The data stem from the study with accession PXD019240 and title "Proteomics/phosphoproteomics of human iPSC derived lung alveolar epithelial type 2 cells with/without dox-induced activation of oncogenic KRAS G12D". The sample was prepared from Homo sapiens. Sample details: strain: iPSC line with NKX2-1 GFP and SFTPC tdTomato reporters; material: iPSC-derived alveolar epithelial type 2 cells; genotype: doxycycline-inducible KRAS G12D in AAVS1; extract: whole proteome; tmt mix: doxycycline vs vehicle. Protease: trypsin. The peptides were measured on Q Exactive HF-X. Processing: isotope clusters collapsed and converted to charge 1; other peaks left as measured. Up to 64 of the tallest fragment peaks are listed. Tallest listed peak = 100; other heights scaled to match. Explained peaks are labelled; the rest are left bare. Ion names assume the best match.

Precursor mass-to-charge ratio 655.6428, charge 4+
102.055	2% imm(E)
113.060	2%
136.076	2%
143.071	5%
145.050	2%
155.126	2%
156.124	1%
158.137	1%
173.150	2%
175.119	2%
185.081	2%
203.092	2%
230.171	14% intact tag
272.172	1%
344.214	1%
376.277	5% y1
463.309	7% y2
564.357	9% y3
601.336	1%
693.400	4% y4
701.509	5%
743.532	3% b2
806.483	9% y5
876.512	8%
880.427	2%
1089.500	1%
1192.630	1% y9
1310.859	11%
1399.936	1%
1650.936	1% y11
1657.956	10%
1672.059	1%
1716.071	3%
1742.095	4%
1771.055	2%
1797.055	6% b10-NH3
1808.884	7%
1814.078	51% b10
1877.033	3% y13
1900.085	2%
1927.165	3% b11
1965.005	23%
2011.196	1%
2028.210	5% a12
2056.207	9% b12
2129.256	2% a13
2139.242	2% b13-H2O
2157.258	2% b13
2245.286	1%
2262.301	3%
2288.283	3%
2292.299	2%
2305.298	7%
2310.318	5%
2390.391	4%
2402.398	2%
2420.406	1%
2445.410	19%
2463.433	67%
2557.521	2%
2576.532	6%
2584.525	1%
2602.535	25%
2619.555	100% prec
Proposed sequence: (+229.16)-K(+229.16)RPETK(+229.16)PSSDLETSK(+229.16)
Probability correct: 99%
Modified residues: a TMT 6/10/11-plex tag on the N-terminus, a TMT 6/10/11-plex tag on K1, a TMT 6/10/11-plex tag on K6 and a TMT 6/10/11-plex tag on K15; Monoisotopic mass: 2618.5415 Da; Precursor error: +0.2 ppm; Intensity explained: 48%; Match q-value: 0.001; Protein: Protein FAM114A2 (FAM114A2, Q9NRY5); Residues: 51-65; Residues whose order the peaks leave open: K1-R2, P3-E4, T5-K6, P7-D10